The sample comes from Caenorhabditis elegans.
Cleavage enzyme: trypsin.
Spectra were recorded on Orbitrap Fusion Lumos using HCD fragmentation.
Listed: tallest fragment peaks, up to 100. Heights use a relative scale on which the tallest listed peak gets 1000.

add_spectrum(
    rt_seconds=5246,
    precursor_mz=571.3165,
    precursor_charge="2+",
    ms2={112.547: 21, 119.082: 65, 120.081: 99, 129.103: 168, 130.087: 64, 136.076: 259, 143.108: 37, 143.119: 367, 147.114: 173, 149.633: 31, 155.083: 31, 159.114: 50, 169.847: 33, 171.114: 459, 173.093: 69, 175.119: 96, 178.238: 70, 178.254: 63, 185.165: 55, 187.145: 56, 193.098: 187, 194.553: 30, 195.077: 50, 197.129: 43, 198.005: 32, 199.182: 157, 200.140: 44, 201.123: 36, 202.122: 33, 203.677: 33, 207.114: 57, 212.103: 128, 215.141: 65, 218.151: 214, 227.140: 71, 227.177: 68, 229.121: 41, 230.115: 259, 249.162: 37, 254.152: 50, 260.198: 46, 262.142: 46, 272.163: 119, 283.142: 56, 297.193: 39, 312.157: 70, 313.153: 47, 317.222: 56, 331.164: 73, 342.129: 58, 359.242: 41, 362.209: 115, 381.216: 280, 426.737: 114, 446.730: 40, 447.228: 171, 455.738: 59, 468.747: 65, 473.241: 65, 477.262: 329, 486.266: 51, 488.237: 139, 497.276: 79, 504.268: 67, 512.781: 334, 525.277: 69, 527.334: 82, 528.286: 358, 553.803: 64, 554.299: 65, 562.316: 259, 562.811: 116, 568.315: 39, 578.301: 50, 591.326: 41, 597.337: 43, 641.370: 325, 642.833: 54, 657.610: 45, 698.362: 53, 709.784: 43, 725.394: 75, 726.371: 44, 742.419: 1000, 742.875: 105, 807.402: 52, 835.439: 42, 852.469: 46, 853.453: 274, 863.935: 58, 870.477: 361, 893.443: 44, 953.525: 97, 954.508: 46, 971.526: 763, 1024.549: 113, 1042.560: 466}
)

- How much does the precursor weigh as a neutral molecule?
  Applying (m/z − 1.00728) × 2 yields 1140.618 Da.

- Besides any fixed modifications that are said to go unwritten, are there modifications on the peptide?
  None to report.

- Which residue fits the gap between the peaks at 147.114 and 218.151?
  Delta = 71.037; match: alanine (A) (residue mass 71.037).

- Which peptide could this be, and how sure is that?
  VATQTLFYAK (99%)

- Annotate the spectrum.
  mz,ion
120.08,immonium F
129.10,y1-H2O
130.09,y1-NH3
136.08,immonium Y
143.12,a2
147.11,y1
155.08,internal-AT-H2O
171.11,b2
173.09,internal-AT
187.15,internal-TL-CO
197.13,internal-TL-H2O
200.14,y2-H2O
201.12,y2-NH3
202.12,internal-TQ-CO
212.10,internal-TQ-H2O
215.14,internal-TL
218.15,y2
230.12,internal-TQ
254.15,b3-H2O
272.16,b3
313.15,internal-TQT-H2O
331.16,internal-TQT
362.21,internal-TLF
381.22,y3
426.74,y7-H2O++
477.26,y8-H2O++
486.27,y8++
512.78,y9-H2O++
525.28,internal-TLFY
528.29,y4
562.32,precursor-H2O++
562.81,precursor-NH3++
641.37,y5
725.39,y6-NH3
742.42,y6
852.47,y7-H2O
853.45,y7-NH3
870.48,y7
954.51,y8-NH3
971.53,y8
1024.55,y9-H2O
1042.56,y9